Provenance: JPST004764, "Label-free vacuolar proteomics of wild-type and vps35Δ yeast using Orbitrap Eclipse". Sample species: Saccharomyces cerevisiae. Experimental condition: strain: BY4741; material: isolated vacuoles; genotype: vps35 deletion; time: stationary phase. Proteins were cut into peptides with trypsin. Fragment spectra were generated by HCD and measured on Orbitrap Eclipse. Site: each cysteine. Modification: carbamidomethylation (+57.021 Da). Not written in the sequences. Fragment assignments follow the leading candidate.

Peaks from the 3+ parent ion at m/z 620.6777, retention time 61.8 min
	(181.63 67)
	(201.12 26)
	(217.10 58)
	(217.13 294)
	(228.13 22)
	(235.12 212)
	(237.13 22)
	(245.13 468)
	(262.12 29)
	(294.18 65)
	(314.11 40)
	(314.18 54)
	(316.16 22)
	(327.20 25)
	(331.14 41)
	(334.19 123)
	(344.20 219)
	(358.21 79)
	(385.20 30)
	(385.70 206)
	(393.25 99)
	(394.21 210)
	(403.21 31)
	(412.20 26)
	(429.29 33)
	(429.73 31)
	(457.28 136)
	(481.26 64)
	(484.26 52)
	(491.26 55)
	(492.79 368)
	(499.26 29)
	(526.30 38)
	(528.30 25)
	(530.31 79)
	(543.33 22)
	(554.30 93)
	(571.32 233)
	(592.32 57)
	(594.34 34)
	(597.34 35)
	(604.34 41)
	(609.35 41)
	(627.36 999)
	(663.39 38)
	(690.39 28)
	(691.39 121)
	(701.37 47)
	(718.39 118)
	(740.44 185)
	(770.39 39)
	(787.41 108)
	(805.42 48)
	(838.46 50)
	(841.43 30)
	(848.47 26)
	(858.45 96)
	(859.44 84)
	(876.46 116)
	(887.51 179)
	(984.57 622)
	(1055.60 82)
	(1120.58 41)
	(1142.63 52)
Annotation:
| m/z | ion |
|---|---|
| 294.18 | y2 +FK |
| 393.25 | y3 +V |
| 530.31 | y4 +H |
| 627.36 | y5 +P |
| 314.18 | y5++ |
| 740.44 | y6 +I |
| 887.51 | y7 +F |
| 984.57 | y8 +P |
| 492.79 | y8++ |
| 1055.60 | y9 +A |
| 528.30 | y9++ |
| 1142.63 | y10 +S |
| 245.13 | b2 +PF |
| 344.20 | b3 +V |
| 457.28 | b4 +L |
| 571.32 | b5 +N |
| 718.39 | b6 +F |
| 805.42 | b7 +S |
| 876.46 | b8 +A |
| 1120.58 | b10 +PF |
| 554.30 | b5-NH3 |
| 787.41 | b7-H2O |
| 858.45 | b8-H2O |
| 217.13 | a2 |
| 429.29 | a4 |
| 543.33 | a5 |
| 848.47 | a8 |
| 228.13 | int(LN) |
| 235.12 | int(PH) |
| 237.13 | int(HV) |
| 262.12 | int(NF) |
| 316.16 | int(APF) |
| 327.20 | int(VLN) |
| 334.19 | int(PHV) |
| 358.21 | int(PFI) |
| 481.26 | int(PHVF) |
| 592.32 | int(PFIPH) |
| 691.39 | int(PFIPHV) |
Peptide candidates:
- PFVLNFSAPFIPHVFK | 0.99
Precursor error: -1.2 ppm; Explained intensity: 80%; Bond coverage: 13 of 15; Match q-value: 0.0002; Taxon: Saccharomyces cerevisiae